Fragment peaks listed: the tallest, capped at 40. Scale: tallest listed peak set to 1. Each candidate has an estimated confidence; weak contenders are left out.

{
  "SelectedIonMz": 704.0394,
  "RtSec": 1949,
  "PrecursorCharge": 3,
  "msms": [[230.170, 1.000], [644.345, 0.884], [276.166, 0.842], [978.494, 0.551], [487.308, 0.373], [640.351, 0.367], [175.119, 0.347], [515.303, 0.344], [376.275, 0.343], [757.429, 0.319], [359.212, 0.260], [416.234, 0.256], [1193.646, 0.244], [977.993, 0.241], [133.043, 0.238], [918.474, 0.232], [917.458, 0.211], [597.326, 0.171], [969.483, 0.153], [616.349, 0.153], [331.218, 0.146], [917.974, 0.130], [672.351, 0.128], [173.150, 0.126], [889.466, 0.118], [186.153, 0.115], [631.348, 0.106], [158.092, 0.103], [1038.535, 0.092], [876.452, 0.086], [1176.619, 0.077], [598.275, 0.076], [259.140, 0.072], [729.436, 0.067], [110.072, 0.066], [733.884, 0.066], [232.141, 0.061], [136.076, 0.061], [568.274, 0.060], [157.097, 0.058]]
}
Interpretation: (tmt)-EGVELC(cam)PGNK(tmt)YETR
Assignment confidence: secure, 99%
Modifications: a TMT 6/10/11-plex tag on the N-terminus, carbamidomethylation on C6 and a TMT 6/10/11-plex tag on K10; Calculated mass: 2109.0930 Da; Error: +1.6 ppm; Matched intensity: 74%; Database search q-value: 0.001; Neutral mass: 2109.096 Da; Residues whose order the peaks leave open: P7-K10, Y11-E12
Ions assigned: [(133.043, "C(cam) immonium"), (136.076, "Y immonium"), (157.097, "internal GV"), (158.092, "y1-NH3"), (175.119, "y1"), (230.170, "tag ion"), (259.140, "y2-NH3"), (276.166, "y2"), (331.218, "a1"), (359.212, "b1"), (416.234, "b2"), (487.308, "a3"), (515.303, "b3"), (568.274, "y4"), (597.326, "y8++"), (616.349, "a4"), (644.345, "b4"), (729.436, "a5"), (733.884, "y10++"), (757.429, "b5"), (876.452, "y13++"), (889.466, "a6"), (917.458, "b6"), (917.974, "b12++"), (918.474, "b12++ isotope"), (1176.619, "y8-NH3"), (1193.646, "y8")]

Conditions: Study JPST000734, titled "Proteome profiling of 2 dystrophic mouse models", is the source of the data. Sample: Mus musculus. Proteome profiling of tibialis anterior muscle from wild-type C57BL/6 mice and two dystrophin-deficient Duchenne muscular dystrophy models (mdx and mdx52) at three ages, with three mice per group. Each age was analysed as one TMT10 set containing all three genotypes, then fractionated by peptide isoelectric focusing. Conditions of this sample: strain: C57BL/6 background; material: tibialis anterior muscle; health: mixed: healthy and Duchenne muscular dystrophy models; multiplexed genotypes: wild type, mdx, mdx52 (3 mice each); fraction: IEF fraction 64. Digestion: trypsin. The measurements used Q Exactive as the mass spectrometer and HCD for fragmentation.